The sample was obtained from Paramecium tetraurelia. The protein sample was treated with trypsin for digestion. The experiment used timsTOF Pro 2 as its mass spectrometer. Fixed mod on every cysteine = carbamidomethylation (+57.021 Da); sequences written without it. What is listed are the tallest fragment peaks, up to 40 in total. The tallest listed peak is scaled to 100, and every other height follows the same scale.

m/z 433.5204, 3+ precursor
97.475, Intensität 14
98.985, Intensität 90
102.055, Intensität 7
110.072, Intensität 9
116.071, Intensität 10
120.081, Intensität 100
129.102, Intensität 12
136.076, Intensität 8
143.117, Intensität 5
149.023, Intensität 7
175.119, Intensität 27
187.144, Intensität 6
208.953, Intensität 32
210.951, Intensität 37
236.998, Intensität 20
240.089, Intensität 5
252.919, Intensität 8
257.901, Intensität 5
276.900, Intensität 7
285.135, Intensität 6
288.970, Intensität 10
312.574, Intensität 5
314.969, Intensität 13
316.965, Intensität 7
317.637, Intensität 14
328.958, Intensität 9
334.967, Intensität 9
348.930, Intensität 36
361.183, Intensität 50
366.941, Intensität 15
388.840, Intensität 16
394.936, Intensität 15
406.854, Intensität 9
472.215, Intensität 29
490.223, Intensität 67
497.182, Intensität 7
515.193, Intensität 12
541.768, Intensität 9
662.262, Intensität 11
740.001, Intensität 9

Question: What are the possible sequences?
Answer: TEHM(+15.99)FFEGER (0.99)

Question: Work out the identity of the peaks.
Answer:
102.055 → Imm-E
110.072 → Imm-H
120.081 → Imm-F
175.119 → y1
361.183 → y3
472.215 → y4-H2O
490.223 → y4
497.182 → b4-H2O
515.193 → b4
662.262 → b5

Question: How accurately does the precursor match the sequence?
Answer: Error in ppm: -0.3 (calculated m/z 433.5205).